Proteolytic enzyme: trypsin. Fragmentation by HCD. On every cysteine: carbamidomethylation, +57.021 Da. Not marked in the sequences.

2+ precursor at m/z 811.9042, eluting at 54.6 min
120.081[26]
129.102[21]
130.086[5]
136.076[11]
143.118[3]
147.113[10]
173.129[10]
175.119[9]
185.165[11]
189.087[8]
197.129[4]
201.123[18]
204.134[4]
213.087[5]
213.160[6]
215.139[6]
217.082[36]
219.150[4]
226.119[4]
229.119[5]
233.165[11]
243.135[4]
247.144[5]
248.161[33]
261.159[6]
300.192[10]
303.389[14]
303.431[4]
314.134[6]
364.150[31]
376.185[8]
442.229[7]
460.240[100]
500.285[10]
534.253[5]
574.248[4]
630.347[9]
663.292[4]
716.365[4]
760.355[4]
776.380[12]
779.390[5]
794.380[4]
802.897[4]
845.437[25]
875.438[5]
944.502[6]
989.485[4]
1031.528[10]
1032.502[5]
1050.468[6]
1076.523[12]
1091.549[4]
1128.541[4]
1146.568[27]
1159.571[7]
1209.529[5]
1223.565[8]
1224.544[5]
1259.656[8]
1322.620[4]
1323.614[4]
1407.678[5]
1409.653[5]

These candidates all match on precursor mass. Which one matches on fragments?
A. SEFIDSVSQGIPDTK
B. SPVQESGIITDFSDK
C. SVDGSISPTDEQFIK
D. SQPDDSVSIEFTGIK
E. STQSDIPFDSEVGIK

SEFIDSVSQGIPDTK, candidate A.

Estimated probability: 0.99
Labelled peaks:
ion	m/z
imm F	120.081
y1-H2O+	129.102
y1-NH3+	130.086
y1+	147.113
a2+	189.087
internal-ID-CO	201.123
internal-PD	213.087
b2+	217.082
internal-ID	229.119
internal-FI-CO	233.165
y2+	248.161
internal-FI	261.159
internal-PDT	314.134
b3+	364.150
internal-FID	376.185
y4-H2O+	442.229
y4+	460.240
b5-H2O+	574.248
y6+	630.347
b7-H2O+	760.355
precursor-H2O++	802.897
y8+	845.437
y9+	944.502
y10+	1031.528
b10+	1050.468
y11+	1146.568
y12+	1259.656